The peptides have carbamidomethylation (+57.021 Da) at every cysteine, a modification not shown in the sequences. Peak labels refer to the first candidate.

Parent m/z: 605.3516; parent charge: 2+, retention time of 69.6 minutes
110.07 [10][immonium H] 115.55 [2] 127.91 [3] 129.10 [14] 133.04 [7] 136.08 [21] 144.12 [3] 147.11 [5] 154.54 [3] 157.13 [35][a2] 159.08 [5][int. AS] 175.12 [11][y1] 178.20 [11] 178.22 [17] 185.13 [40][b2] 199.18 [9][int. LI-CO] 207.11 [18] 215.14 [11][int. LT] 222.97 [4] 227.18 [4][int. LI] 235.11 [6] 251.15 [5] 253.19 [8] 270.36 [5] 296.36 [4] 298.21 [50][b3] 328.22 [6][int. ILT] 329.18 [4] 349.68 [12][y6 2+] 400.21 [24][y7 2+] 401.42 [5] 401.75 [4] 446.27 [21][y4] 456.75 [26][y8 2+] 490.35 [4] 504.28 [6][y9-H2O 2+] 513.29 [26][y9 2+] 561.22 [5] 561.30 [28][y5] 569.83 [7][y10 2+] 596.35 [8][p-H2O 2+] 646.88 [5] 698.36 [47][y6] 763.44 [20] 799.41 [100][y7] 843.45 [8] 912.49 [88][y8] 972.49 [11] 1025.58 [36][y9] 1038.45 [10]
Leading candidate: ALILTHDASIR (0.99)
Formula: C53H92N16O16
Calculated mass: 1208.6877 Da
Precursor error: +0.8 ppm
Precursor neutral mass: 1208.689 Da
Residues the ladder does not order: A8-I10

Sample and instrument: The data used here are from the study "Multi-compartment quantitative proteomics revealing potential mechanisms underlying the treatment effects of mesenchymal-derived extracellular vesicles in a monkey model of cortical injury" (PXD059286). Sample organism: Macaca mulatta. Experimental condition: material: depleted plasma; health: cortical injury of primary motor cortex; time: 14 days after injury (before second infusion). Proteins were digested with trypsin. These are HCD spectra acquired on Orbitrap Fusion Lumos.